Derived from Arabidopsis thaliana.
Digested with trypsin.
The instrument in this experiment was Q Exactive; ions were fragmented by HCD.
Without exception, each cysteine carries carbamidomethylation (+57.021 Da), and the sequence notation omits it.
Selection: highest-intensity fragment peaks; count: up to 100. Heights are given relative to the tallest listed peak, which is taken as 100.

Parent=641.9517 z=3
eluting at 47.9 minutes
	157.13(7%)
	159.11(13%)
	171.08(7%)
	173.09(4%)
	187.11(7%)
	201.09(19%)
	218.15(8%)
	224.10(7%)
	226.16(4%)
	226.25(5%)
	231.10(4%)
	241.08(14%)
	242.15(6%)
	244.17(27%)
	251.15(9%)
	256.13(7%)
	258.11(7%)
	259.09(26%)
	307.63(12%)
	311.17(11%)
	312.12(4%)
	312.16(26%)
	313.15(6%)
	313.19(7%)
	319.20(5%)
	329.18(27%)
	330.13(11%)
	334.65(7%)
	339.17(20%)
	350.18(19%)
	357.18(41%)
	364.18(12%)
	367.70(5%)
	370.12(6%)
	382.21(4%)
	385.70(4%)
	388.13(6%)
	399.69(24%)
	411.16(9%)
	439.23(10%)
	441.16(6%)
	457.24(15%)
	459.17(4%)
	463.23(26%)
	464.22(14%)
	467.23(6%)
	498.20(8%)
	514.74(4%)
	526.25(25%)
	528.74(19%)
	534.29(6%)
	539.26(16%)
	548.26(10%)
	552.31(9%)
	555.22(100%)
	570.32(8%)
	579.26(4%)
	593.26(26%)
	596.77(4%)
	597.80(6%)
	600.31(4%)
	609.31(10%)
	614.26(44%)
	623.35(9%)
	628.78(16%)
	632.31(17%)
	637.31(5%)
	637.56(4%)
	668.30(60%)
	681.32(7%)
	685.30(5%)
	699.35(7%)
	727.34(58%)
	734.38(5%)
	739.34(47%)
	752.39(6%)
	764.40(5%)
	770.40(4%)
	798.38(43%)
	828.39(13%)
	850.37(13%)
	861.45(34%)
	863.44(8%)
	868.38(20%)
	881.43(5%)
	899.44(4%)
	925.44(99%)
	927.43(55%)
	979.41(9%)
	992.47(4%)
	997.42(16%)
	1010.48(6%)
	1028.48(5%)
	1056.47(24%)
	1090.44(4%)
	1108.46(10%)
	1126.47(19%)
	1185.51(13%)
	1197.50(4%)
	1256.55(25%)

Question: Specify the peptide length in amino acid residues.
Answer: A total of 17 residues.

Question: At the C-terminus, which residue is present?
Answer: Lysine, K.

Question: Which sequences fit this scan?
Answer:
* LHSEM(+15.99)IAEEEAIGSS(+79.97)PK (0.98)

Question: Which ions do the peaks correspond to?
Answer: y(5) (555.22); y(6) (668.30); b(6) (727.34); b(8) (927.43); y(7) (739.34); b(5) (614.26); b(7) (798.38); y(2) (244.17); AIGS internal (329.18); EE internal (259.09); b(10)++ (593.26); b(11) (1256.55); b(9) (1056.47); b(7)++ (399.69); y(8) (868.38); b(9)++ (528.74); AE internal (201.09); y(10) (1126.47); y(9) (997.42); b(11)++ (628.78); y(5)-H3PO4 (457.24); EE-H2O internal (241.08); b(8)++ (464.22); y(8)-H2O (850.37); b(10) (1185.51); b(5)++ (307.63); b(6)++ (364.18); AEE internal (330.13); y(10)-H2O (1108.46); a(4) (439.23); y(9)-H2O (979.41); y(3) (411.16); b(2) (251.15); y(4) (498.20); y(6)-H3PO4 (570.32); y(6)++ (334.65); y(3)-H3PO4 (313.19); a(6) (699.35); AIG internal (242.15); EEE internal (388.13); EEE-H2O internal (370.12); b(4) (467.23); b(7)-CH4SO (734.38); y(10)-H3PO4 (1028.48); AE-CO internal (173.09); y(11) (1197.50); AEE-H2O internal (312.12); EE-CO internal (231.10); b(9)-CH4SO (992.47); y(2)-H2O (226.16); AEEE internal (459.17)

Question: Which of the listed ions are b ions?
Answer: b2, b4, b5, b6, b7, b8, b9, b10 and b11.

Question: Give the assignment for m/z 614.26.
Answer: What appears at m/z 614.26 is b(5), namely the first 5 residues (LHSEM), charge 1+.

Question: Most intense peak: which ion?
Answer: Peak at m/z 555.22, assigned y(5): the last 5 residues (GSSPK), charge 1+.

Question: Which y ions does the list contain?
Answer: y2, y3, y4, y5, y6, y7, y8, y9, y10 and y11.